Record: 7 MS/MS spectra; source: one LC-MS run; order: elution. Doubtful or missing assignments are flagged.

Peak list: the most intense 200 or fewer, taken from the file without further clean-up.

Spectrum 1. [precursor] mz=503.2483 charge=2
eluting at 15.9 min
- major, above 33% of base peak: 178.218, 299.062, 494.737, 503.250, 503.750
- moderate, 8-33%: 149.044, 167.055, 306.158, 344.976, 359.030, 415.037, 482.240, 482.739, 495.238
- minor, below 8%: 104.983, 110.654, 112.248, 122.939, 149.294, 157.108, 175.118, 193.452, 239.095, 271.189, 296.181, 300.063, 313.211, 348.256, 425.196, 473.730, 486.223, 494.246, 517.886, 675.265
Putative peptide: RREEEMR
Match confidence: moderate
Assignments:
157.108,y1-H2O
175.118,y1
296.181,b2-NH3
306.158,y2
313.211,b2
425.196,y6(2+)
494.246,prec-H2O(2+)
494.737,prec-NH3(2+)
495.238,prec-NH3(2+) M+1
503.250,prec(2+)
503.750,prec(2+) M+1
675.265,y5-H2O

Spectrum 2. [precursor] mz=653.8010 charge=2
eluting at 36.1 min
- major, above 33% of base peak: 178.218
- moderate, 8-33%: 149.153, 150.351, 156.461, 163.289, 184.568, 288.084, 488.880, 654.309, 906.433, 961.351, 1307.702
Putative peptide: no peptide assigned

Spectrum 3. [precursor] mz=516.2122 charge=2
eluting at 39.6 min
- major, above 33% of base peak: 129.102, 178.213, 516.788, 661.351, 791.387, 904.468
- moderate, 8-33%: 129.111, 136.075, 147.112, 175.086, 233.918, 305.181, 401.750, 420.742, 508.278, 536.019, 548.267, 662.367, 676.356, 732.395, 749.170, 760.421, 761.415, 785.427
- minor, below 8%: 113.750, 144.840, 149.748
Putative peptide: unidentified

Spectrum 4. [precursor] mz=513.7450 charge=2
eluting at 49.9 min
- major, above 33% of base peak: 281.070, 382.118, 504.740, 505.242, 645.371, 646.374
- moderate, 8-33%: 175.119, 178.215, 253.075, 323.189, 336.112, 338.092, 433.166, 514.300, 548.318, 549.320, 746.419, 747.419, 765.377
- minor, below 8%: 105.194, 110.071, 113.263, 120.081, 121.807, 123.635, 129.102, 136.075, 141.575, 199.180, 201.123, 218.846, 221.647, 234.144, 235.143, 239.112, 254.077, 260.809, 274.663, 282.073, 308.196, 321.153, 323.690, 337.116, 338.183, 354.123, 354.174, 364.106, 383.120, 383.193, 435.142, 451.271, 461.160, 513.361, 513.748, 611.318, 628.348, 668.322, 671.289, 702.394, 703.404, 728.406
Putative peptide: unidentified

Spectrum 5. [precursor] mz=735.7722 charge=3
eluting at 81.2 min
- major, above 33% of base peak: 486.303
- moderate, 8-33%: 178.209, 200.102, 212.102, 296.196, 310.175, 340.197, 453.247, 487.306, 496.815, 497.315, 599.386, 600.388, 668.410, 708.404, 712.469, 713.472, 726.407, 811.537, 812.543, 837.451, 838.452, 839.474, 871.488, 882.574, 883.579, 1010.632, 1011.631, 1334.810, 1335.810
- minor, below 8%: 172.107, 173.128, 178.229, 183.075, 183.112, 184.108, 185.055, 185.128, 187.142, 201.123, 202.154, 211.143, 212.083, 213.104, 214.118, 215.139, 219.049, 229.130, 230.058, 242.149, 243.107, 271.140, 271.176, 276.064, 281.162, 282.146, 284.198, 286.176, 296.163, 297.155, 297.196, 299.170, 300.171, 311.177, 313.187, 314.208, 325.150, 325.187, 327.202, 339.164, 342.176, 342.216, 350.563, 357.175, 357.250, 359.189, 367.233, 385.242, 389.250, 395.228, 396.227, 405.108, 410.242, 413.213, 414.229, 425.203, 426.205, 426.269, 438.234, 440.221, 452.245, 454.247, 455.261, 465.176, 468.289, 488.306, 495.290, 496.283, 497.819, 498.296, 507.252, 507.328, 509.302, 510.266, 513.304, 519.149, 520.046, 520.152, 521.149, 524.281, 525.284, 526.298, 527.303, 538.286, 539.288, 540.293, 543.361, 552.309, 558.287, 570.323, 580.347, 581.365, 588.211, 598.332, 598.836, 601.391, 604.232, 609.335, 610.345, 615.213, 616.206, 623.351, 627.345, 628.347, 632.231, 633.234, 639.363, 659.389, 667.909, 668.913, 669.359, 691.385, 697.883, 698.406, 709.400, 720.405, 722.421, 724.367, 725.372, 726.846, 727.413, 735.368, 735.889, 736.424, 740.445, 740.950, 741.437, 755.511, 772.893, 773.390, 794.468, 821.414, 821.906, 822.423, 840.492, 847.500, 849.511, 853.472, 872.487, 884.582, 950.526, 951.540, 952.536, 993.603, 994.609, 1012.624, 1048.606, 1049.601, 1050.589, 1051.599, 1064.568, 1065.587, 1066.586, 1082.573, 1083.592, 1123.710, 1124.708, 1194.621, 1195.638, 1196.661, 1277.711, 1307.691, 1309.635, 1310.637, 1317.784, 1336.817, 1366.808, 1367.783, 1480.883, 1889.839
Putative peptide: none found

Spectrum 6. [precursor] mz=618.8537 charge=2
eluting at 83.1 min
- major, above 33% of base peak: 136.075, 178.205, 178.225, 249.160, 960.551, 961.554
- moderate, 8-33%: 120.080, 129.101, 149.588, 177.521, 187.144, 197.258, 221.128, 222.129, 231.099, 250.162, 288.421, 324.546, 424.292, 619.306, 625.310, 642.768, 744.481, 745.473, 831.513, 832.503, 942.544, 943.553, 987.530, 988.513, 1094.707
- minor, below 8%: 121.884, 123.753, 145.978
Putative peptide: YIESPVLFLR
Match confidence: moderate
Assignments:
120.080,imm F
136.075,imm Y
249.160,a2
250.162,a2 M+1
744.481,y6
831.513,y7
942.544,y8-H2O
943.553,y8-H2O M+1
960.551,y8
961.554,y8 M+1

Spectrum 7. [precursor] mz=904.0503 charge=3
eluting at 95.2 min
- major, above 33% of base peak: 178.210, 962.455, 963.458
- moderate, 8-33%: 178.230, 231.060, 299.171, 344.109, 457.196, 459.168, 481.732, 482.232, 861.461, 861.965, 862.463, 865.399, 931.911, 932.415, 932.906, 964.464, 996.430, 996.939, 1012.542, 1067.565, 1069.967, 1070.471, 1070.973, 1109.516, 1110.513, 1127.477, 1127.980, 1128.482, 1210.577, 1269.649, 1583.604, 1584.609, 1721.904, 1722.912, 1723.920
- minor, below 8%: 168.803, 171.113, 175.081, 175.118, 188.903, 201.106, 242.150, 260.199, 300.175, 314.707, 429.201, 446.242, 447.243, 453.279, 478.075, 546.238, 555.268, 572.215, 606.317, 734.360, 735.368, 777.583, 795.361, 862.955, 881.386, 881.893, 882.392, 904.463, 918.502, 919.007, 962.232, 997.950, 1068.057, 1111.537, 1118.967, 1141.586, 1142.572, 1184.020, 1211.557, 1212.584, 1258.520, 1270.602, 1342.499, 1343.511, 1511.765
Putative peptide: no reliable match

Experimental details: Organism: Homo sapiens. The protease used was trypsin. The peptide ions were fragmented by HCD; the mass spectrometer was Orbitrap Fusion Lumos.